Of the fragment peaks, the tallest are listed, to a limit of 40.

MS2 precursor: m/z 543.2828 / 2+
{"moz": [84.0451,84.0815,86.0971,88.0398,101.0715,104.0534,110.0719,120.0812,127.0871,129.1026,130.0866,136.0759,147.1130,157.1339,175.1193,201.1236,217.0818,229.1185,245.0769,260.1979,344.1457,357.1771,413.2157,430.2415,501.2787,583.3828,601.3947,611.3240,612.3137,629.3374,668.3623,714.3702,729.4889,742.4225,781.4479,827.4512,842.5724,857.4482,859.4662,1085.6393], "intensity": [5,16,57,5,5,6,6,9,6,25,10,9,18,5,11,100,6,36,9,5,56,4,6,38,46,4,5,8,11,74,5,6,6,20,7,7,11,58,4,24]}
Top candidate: DIDIQAPSAR
Certainty: very strong, 99%
PTMs: none
Elemental formula: C45H76N14O17
Precursor mass error: -0.2 ppm
Intensity explained: 72%
Backbone bonds with an ion: 6 of 9
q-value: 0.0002
Neutral mass: 1084.551 Da
Stretches of unproven order: D1-I2, P7-A9
Annotated peaks: 84.0451 = Q-NH3 immonium; 86.0971 = L/I immonium; 88.0398 = a1; 101.0715 = Q immonium; 175.1193 = y1; 201.1236 = a2; 229.1185 = b2; 344.1457 = b3; 357.1771 = internal DIQ; 413.2157 = y4-NH3; 430.2415 = y4; 501.2787 = y5; 611.3240 = y6-H2O; 612.3137 = y6-NH3; 629.3374 = y6; 742.4225 = y7; 857.4482 = y8

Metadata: Sample species: Enterobacter cloacae. Experimental condition: strain: ATCC 23355; material: cell lysate; extract: streptavidin enrichment of click-labelled proteins. The proteins had been digested by trypsin. Spectra were acquired on Q Exactive Plus. Fragments with a clear isotope pattern were recalculated as singly charged ions.